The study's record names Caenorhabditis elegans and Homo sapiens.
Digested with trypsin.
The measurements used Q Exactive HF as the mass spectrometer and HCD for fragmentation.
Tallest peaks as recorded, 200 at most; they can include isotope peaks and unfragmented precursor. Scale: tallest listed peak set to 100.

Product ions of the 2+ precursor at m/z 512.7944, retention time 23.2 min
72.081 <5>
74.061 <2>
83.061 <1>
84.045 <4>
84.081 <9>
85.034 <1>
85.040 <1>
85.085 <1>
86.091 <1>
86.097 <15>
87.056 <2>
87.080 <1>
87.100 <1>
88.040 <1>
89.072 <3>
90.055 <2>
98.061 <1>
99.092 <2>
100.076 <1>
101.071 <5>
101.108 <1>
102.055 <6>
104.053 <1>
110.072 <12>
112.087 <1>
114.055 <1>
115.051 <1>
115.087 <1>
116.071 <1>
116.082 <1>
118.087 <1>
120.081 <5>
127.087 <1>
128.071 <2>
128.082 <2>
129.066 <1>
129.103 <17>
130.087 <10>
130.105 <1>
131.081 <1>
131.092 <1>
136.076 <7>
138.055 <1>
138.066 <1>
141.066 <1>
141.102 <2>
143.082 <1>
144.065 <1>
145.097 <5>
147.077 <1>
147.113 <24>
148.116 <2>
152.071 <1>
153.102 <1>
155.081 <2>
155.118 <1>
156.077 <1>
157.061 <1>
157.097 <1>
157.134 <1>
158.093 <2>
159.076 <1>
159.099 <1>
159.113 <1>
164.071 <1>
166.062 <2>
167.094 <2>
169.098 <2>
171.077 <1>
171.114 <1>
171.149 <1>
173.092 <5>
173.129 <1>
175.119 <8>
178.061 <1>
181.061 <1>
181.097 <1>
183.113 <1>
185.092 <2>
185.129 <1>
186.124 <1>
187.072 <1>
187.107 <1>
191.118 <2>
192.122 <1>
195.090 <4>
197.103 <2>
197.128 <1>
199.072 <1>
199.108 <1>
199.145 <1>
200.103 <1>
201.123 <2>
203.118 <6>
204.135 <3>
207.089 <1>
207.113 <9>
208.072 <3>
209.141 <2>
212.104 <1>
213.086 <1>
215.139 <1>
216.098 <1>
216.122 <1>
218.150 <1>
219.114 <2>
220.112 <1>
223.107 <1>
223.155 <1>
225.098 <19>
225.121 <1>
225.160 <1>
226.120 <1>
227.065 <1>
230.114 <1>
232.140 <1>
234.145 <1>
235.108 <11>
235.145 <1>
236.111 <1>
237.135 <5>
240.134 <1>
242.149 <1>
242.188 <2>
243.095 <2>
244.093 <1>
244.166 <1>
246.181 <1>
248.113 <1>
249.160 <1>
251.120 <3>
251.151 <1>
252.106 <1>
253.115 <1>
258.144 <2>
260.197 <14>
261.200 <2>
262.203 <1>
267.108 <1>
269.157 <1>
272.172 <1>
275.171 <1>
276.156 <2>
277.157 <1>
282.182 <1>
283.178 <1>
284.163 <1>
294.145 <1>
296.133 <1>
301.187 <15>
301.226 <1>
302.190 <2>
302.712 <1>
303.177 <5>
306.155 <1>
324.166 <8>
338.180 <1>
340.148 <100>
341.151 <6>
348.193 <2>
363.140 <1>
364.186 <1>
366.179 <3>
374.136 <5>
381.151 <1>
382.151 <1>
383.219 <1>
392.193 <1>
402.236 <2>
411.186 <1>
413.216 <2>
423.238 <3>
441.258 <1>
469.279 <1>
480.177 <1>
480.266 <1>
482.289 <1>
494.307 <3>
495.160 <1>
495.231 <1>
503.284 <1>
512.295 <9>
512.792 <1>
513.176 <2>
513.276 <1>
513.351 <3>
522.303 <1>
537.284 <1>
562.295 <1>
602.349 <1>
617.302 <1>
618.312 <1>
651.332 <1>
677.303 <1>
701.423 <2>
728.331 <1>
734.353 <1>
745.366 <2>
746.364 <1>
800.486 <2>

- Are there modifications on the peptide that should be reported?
  No.

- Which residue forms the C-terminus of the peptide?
  Lysine, symbol K.

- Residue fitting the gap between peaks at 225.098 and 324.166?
  They sit 99.068 apart, and that matches valine (V) (residue mass 99.068).

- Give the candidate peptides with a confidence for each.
  SHVVVTTPGK - confident, 99%

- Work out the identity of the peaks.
  y1 (147.11), b2 (225.10), y1-H2O (129.10), y3 (301.19), imm(H) (110.07), y1-NH3 (130.09), imm(K-NH3) (84.08), b3 (324.17), imm(V) (72.08), b6-H2O 2+ (303.18), y2 (204.14), b4 (423.24), a5 (494.31), y7 (701.42), a2 (197.10), imm(T) (74.06), y1 isotope (148.12), y3 isotope (302.19), y4 (402.24), y8 (800.49), imm(K) (101.11), y2-NH3 (187.11), y9 2+ (469.28), y2-H2O (186.12), y3-H2O (283.18), y3-NH3 (284.16), y6 (602.35), b2-H2O (207.09), p 2+ (512.79), b5 (522.30), y1-H2O isotope (130.11), y5 (503.28), b3-H2O (306.16), imm(K-NH3) isotope (85.09)

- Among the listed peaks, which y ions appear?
  y1, y2, y3, y4, y5, y6, y7, y8 and y9.

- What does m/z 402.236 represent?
  It is y4 at m/z 402.236: the last 4 residues (TPGK), charge 1+.

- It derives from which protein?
  RNA helicase (C24H12.4, O17157, Caenorhabditis elegans), residues 214 to 223.